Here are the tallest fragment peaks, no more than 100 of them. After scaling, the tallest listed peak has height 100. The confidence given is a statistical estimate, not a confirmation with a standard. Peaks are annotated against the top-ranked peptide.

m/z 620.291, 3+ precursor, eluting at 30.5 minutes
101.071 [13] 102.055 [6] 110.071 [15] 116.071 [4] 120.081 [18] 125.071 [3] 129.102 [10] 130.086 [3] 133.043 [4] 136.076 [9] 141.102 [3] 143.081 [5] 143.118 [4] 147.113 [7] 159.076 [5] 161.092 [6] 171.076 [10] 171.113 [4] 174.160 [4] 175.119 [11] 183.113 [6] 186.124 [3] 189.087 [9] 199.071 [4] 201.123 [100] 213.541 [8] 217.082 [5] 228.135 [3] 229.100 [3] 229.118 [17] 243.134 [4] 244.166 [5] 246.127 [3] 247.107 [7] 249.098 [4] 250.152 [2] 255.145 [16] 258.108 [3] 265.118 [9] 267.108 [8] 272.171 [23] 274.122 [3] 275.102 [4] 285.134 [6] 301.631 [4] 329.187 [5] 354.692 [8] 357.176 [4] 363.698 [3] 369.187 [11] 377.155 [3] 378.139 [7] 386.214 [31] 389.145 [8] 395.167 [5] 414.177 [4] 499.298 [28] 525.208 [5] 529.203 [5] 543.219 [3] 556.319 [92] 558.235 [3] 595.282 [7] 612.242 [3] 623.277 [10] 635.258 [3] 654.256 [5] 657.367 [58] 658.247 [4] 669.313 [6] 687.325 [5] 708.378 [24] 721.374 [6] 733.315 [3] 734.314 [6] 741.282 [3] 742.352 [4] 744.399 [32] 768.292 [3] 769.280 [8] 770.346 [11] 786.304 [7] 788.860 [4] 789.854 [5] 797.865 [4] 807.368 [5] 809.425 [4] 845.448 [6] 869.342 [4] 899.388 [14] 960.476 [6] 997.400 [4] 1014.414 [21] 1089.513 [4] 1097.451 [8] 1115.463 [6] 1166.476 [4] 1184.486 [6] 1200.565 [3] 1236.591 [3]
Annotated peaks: 175.119 [y1] | 272.171 [y2] | 386.214 [y3] | 499.298 [y4] | 250.152 [y4²⁺] | 556.319 [y5] | 657.367 [y6] | 329.187 [y6²⁺] | 744.399 [y7] | 845.448 [y8] | 960.476 [y9] | 1089.513 [y10] | 1236.591 [y11] | 687.325 [y12²⁺] | 229.118 [b2] | 357.176 [b3] | 623.277 [b5] | 770.346 [b6] | 899.388 [b7] | 1014.414 [b8] | 1115.463 [b9] | 558.235 [b9²⁺] | 255.145 [y2-NH3] | 369.187 [y3-NH3] | 363.698 [y7-H2O²⁺] | 807.368 [y14-NH3²⁺] | 1097.451 [b9-H2O] | 1184.486 [b10-H2O] | 201.123 [a2] | 595.282 [a5] | 742.352 [a6] | 143.118 [internal-GI-CO] | 159.076 [internal-TG] | 161.092 [internal-TS-CO] | 171.076 [internal-TS-H2O] | 171.113 [internal-GI] | 189.087 [internal-TS] | 199.071 [internal-DT-H2O] | 217.082 [internal-DT] | 228.135 [internal-IN] | 249.098 [internal-EH-H2O] | 258.108 [internal-QE] | 267.108 [internal-EH] | 285.134 [internal-HF] | 377.155 [internal-QEH-H2O] | 395.167 [internal-QEH] | 414.177 [internal-EHF] | 529.203 [internal-HFED] | 543.219 [internal-EHFE] | 101.071 [Q immonium] | 102.055 [E immonium] | 110.071 [H immonium] | 120.081 [F immonium]
Proposed sequence: DLQEHFEDTSTGINPR
Assignment confidence: 0.99
PTMs: none
Chemical formula: C78H119N23O30
Calculated mass: 1857.8493 Da
Share of listed intensity explained: 74%
Backbone bonds with an ion: 14 of 15
Precursor neutral mass: 1857.851 Da
Order taken from the database: D1-L2

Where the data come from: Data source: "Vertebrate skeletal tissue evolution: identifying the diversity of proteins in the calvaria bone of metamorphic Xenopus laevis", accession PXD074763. Biological source: Xenopus laevis. Conditions of this sample: material: calvaria bone (frontoparietal); time: stage NF60 (metamorphic tadpole). Proteins were digested with trypsin. Instrument and fragmentation method: Q Exactive HF-X, HCD.